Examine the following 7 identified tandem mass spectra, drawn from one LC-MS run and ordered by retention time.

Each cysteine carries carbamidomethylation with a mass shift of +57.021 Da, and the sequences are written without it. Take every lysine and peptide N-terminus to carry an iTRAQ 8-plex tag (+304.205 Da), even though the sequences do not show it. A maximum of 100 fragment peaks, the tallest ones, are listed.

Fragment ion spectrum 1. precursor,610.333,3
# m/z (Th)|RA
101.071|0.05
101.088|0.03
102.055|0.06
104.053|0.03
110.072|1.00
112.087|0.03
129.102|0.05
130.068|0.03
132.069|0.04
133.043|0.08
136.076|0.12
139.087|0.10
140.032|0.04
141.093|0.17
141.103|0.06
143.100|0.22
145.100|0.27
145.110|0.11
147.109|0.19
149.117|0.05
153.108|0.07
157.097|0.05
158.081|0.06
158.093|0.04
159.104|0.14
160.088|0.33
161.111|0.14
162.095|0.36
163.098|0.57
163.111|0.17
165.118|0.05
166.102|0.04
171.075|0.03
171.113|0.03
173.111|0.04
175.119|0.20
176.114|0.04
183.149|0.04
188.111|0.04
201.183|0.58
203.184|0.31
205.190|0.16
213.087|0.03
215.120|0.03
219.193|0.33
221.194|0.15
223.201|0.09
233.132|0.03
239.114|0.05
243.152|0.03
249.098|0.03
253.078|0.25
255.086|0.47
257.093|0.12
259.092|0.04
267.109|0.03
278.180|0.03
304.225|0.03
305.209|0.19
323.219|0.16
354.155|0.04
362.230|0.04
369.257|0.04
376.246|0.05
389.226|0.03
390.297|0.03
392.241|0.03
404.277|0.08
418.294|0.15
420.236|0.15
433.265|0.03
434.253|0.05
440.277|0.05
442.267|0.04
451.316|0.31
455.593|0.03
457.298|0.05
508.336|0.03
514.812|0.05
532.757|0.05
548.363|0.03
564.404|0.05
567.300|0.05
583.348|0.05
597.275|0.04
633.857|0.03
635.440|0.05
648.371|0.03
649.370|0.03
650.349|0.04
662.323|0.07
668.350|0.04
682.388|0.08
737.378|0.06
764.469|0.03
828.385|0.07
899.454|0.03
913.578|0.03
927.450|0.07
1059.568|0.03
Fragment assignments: 451.316 -> y1, 564.404 -> y2, 635.440 -> y3, 764.469 -> y4, 420.236 -> b1, 567.300 -> b2, 668.350 -> b3, 828.385 -> b4, 927.450 -> b5, 532.757 -> b6++, 597.275 -> b7++, 650.349 -> b3-H2O, 392.241 -> a1, 899.454 -> a5, 110.072 -> imm(H), 133.043 -> imm(C(cam)), 305.209 -> intact tag
Sequences that fit:
  DFTCVHQ[+0.9840]ALK at M+1, 85%
Modified residues: deamidation on Q7
Organism: Homo sapiens

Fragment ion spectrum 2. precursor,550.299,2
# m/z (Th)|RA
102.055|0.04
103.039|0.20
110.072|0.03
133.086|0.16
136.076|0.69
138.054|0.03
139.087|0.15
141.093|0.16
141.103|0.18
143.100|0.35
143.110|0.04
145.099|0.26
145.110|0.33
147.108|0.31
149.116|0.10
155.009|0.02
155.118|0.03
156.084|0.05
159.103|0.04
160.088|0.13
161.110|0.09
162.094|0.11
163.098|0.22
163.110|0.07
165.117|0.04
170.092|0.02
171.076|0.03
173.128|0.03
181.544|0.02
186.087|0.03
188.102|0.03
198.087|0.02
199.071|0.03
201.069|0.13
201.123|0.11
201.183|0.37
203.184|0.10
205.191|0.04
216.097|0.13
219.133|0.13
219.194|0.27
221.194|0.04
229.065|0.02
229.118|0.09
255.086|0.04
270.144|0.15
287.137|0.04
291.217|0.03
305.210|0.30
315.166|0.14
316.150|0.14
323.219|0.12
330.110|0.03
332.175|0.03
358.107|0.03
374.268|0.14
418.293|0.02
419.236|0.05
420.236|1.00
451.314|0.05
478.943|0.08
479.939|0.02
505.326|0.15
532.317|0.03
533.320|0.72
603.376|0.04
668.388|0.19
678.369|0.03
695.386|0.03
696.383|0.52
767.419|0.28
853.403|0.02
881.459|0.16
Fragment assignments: 219.133 -> y2, 420.236 -> b1, 533.320 -> b2, 696.383 -> b3, 767.419 -> b4, 881.459 -> b5, 201.123 -> y2-H2O, 315.166 -> y3-H2O, 316.150 -> y3-NH3, 678.369 -> b3-H2O, 505.326 -> a2, 668.388 -> a3, 186.087 -> internal AN, 188.102 -> internal NT-CO, 198.087 -> internal NT-H2O, 216.097 -> internal NT, 136.076 -> imm(Y), 305.210 -> intact tag
Sequences that fit:
  DLYANTV, 90%
Modified residues: only the fixed ones

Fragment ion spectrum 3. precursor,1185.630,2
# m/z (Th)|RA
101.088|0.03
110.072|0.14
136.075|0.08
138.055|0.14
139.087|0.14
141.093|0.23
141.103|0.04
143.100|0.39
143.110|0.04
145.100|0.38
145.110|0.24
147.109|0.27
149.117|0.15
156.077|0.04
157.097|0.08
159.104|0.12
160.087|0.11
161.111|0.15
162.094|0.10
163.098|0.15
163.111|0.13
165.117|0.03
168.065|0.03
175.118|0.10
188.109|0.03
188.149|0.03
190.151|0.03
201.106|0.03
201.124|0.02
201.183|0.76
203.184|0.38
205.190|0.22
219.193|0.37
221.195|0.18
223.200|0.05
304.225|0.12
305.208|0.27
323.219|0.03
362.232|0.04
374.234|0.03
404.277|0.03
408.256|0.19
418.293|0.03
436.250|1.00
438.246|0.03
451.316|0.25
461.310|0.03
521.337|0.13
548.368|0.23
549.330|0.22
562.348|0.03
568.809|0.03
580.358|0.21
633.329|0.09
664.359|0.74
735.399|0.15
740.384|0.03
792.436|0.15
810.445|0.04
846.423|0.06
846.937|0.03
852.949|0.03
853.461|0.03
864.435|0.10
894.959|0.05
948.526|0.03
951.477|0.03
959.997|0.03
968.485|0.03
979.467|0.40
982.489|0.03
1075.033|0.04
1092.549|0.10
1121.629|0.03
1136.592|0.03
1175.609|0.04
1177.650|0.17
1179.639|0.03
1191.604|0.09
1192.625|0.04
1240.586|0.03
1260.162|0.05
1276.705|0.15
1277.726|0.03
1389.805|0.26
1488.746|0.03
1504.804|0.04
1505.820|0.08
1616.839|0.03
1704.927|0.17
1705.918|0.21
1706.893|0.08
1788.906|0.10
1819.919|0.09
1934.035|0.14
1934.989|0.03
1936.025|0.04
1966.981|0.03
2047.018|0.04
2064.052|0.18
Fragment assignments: 451.316 -> y1, 580.358 -> y2, 792.436 -> y4, 948.526 -> y5, 1177.650 -> y8, 1276.705 -> y9, 1389.805 -> y10, 1504.804 -> y11, 1704.927 -> y13, 852.949 -> y13++, 1819.919 -> y14, 436.250 -> b1, 549.330 -> b2, 664.359 -> b3, 735.399 -> b4, 864.435 -> b5, 979.467 -> b6, 1092.549 -> b7, 1191.604 -> b8, 1788.906 -> b14, 894.959 -> b14++, 562.348 -> y2-H2O, 1616.839 -> y12-NH3, 846.423 -> b5-H2O, 408.256 -> a1, 521.337 -> a2, 951.477 -> a6, 1175.609 -> p-H2O++, 1505.820 -> y11 13C, 1705.918 -> y13 13C
Sequences that fit:
  MLDAEDIVGTARPDEK at M+2, 99%
Modified residues: only the fixed ones
Organism: Homo sapiens

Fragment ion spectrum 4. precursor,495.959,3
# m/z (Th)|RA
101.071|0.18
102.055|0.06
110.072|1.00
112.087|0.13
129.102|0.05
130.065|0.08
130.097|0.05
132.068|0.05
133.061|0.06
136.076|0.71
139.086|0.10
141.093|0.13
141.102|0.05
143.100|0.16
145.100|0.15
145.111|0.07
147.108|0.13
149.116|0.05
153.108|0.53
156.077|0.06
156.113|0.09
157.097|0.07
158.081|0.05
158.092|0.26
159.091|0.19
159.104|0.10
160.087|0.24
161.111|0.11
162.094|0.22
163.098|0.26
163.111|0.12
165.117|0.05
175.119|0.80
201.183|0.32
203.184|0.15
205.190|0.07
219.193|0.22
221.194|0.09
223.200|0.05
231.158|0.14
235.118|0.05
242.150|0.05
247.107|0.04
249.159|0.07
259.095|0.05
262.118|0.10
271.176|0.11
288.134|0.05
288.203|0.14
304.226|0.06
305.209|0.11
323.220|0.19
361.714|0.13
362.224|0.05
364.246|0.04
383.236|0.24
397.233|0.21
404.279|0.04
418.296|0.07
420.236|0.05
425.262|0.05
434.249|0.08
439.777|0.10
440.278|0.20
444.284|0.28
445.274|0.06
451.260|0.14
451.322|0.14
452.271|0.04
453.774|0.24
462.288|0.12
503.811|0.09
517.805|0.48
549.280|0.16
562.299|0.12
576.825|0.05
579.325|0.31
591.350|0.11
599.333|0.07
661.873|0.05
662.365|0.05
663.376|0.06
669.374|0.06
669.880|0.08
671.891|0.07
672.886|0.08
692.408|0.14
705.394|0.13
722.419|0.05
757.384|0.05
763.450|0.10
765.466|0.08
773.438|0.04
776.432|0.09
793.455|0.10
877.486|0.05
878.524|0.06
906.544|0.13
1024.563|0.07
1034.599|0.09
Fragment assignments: 175.119 -> y1, 288.203 -> y2, 451.260 -> y3, 579.325 -> y4, 692.408 -> y5, 763.450 -> y6, 877.486 -> y7, 1024.563 -> y8, 231.158 -> b1++, 722.419 -> b3, 361.714 -> b3++, 793.455 -> b4, 397.233 -> b4++, 906.544 -> b5, 453.774 -> b5++, 1034.599 -> b6, 517.805 -> b6++, 599.333 -> b7++, 158.092 -> y1-NH3, 271.176 -> y2-NH3, 562.299 -> y4-NH3, 591.350 -> b2-NH3, 705.394 -> b3-NH3, 776.432 -> b4-NH3, 765.466 -> a4, 101.071 -> imm(Q), 112.087 -> imm(R-NH3), 136.076 -> imm(Y), 305.209 -> intact tag
Sequences that fit:
  RFNALQYLR at M+1, 99%
Modified residues: only the fixed ones
Organism: Homo sapiens

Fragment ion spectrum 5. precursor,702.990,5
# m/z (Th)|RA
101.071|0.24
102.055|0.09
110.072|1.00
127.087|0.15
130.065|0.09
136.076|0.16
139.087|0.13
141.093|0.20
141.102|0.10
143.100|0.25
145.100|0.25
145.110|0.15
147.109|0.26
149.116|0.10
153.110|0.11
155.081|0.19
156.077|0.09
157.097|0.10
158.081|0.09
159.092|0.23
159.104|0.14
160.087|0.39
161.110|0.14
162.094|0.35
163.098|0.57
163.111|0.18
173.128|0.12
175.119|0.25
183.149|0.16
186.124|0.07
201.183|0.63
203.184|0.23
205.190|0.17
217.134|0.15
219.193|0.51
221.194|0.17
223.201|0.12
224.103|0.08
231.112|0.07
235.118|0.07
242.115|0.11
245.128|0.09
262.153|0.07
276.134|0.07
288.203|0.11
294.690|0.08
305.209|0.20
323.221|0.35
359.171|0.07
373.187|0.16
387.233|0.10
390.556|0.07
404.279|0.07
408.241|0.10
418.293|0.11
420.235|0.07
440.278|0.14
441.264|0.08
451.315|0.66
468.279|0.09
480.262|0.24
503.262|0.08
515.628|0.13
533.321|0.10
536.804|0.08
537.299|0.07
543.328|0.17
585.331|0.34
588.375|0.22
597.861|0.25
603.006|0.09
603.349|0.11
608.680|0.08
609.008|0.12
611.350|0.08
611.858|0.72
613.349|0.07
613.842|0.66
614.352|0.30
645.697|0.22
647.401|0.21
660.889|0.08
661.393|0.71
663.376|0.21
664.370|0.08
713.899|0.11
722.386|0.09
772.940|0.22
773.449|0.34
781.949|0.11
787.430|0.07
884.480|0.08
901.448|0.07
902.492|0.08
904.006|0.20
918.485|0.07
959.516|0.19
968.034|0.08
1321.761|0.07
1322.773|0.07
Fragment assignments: 451.315 -> y1, 588.375 -> y2, 294.690 -> y2++, 773.449 -> y5, 387.233 -> y5++, 902.492 -> y6, 959.516 -> y7, 480.262 -> y7++, 536.804 -> y8++, 585.331 -> y9++, 390.556 -> y9+++, 613.842 -> y10++, 663.376 -> y11++, 713.899 -> y12++, 787.430 -> y13++, 468.279 -> b1, 543.328 -> b4++, 611.858 -> b5++, 408.241 -> b5+++, 661.393 -> b6++, 441.264 -> b6+++, 781.949 -> b9++, 904.006 -> b11++, 603.006 -> b11+++, 968.034 -> b12++, 645.697 -> b12+++, 884.480 -> y6-H2O, 603.349 -> b5-NH3++, 772.940 -> b9-H2O++, 440.278 -> a1, 127.087 -> internal PG-CO, 155.081 -> internal PG, 157.097 -> internal VG, 217.134 -> internal PF-CO, 224.103 -> internal PGS-H2O, 242.115 -> internal PGS, 245.128 -> internal PF, 276.134 -> internal FQ, 373.187 -> internal PFQ, 101.071 -> imm(Q), 102.055 -> imm(E), 110.072 -> imm(H), 136.076 -> imm(Y), 305.209 -> intact tag
Sequences that fit:
  YKGQHVPGSPFQFTVGPLGEGGAHK at M+3, 99%
Modified residues: only the fixed ones
Organism: Homo sapiens

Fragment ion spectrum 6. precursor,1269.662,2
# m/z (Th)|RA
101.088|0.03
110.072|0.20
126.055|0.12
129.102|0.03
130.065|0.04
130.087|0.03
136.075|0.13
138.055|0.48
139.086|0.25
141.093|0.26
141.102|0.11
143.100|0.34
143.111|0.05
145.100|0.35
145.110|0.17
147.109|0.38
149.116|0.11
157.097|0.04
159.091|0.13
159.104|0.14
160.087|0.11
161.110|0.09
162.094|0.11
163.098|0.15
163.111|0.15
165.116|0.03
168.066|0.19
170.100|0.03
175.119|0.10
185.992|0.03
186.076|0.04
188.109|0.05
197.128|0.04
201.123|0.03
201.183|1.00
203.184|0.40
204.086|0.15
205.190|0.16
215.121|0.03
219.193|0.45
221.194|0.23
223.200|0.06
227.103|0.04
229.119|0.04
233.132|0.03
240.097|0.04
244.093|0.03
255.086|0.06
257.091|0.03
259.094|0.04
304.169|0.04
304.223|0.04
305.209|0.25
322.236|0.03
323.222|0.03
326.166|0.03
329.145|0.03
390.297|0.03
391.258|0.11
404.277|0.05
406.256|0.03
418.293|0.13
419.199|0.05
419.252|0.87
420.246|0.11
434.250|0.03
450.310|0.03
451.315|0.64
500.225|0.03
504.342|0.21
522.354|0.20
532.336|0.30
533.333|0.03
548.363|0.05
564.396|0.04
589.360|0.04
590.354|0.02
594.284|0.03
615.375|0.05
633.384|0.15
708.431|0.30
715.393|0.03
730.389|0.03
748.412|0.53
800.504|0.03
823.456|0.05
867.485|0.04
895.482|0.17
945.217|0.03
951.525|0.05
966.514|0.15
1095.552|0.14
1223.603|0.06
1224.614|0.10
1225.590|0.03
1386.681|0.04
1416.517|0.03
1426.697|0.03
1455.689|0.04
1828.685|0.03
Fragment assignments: 451.315 -> y1, 522.354 -> y2, 708.431 -> y3, 823.456 -> y4, 951.525 -> y5, 419.252 -> b1, 532.336 -> b2, 633.384 -> b3, 748.412 -> b4, 895.482 -> b5, 966.514 -> b6, 1095.552 -> b7, 1223.603 -> b8, 1386.681 -> b9, 615.375 -> b3-H2O, 730.389 -> b4-H2O, 1455.689 -> b10-H2O, 391.258 -> a1, 504.342 -> a2, 867.485 -> a5, 329.145 -> internal AEQ, 136.075 -> imm(Y), 159.091 -> imm(W), 305.209 -> intact tag, 1224.614 -> b8 13C
Sequences that fit:
  NLTDFAEQYSIQDWAK at M+1, 99%
Modified residues: only the fixed ones
Organism: Homo sapiens

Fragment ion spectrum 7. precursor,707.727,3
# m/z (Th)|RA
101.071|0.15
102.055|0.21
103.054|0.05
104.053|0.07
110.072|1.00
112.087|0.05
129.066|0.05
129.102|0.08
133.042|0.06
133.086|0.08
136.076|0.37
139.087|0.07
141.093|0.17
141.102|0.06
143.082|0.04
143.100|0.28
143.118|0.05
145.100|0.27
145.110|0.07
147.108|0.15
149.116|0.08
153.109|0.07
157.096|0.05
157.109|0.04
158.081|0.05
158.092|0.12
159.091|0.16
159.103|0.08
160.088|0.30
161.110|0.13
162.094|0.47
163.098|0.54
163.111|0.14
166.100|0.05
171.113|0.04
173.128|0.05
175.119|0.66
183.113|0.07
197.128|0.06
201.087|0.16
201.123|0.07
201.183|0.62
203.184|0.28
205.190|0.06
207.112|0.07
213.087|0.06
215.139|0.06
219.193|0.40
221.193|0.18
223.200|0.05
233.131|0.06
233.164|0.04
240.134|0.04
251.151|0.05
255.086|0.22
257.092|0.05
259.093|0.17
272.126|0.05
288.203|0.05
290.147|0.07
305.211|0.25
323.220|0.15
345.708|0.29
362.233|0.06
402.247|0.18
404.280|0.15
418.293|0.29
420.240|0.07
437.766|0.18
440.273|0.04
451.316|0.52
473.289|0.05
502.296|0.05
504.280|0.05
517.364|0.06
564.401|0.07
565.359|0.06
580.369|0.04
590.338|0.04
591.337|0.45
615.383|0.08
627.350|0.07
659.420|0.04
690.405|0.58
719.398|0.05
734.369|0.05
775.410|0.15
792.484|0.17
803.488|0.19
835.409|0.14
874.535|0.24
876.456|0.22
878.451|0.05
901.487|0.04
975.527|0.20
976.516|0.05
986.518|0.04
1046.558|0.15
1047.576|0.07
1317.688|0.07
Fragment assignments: 175.119 -> y1, 290.147 -> y2, 502.296 -> y4, 615.383 -> y5, 775.410 -> y6, 876.456 -> y7, 975.527 -> y8, 1046.558 -> y9, 1317.688 -> y12, 591.337 -> b3, 690.405 -> b4, 803.488 -> b5, 874.535 -> b6, 157.109 -> y1-H2O, 158.092 -> y1-NH3, 102.055 -> imm(E), 112.087 -> imm(R-NH3), 133.042 -> imm(C(cam)), 305.211 -> intact tag
Sequences that fit:
  TANVIAAEAVTCLVIDR at M+1, 99%
Modified residues: only the fixed ones
Organism: Homo sapiens

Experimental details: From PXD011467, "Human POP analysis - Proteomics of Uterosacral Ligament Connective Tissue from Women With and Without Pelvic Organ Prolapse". Taxon: Homo sapiens. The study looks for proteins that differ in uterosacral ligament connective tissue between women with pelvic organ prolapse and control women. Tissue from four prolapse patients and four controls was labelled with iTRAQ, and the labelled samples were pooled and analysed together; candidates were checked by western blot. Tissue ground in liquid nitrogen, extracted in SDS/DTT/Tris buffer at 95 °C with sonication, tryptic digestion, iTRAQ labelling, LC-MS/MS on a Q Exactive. Sample conditions: material: uterosacral ligament connective tissue. Protease for the digest: trypsin. Instrument | Q Exactive.